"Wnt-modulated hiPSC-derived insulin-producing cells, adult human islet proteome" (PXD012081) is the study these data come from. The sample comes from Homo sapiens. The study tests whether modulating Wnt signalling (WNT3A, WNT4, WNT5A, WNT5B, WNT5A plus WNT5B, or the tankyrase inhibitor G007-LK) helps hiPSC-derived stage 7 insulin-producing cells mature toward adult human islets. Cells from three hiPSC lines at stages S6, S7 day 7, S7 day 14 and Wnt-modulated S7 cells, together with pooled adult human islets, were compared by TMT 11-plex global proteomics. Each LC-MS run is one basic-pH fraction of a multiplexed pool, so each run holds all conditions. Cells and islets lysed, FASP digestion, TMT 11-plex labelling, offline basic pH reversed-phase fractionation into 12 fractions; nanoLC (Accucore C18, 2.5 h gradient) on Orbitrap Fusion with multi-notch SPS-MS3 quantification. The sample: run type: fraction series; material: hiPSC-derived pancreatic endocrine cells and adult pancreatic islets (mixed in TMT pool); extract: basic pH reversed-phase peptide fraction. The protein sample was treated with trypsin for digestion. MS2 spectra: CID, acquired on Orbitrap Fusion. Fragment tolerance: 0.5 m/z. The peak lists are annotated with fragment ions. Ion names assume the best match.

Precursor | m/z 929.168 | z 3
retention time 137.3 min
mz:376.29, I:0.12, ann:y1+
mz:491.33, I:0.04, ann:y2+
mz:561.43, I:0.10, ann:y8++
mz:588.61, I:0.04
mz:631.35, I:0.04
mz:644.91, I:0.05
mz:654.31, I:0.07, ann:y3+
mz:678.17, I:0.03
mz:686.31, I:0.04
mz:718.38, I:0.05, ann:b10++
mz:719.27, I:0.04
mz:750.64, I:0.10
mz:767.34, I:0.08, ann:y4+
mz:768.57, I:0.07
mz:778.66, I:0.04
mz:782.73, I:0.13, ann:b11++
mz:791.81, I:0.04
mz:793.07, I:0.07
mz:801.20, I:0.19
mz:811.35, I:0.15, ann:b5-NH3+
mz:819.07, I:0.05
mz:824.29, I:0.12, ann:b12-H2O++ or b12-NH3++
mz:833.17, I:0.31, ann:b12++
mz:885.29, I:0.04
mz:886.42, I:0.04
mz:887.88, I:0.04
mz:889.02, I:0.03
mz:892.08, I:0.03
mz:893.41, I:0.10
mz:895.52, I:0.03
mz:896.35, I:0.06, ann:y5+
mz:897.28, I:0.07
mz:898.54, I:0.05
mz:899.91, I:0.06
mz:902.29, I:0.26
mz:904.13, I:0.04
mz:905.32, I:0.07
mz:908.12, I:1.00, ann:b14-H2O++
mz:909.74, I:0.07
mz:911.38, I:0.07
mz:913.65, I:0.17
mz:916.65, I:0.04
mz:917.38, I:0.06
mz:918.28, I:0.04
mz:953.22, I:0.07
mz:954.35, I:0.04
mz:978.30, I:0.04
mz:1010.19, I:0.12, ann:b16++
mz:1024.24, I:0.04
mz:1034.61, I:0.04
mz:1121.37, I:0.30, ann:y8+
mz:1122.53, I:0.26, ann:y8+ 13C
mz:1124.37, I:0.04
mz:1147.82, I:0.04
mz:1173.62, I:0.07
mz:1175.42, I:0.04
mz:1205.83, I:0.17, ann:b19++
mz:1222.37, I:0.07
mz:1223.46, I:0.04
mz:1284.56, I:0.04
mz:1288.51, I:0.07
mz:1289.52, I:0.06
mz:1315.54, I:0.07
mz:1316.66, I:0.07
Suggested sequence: (+229.16)-LVTREEFAIM(+15.99)QTPAGELYDK(+229.16)
Certainty: 0.99
Alternatives: none found
Molecular formula: C119[13C]8H203N27[15N]2O38S
Theoretical neutral mass: 2784.4774 Da
Explained intensity: 51%
Backbone bonds with an ion: 8 of 19
From protein: Stalled ribosome sensor GCN1 (GCN1, Q92616)
Residues: 757-776
Species: Homo sapiens
Observed mass: 2784.482 Da
Order taken from the database: L1-M10, P13-G15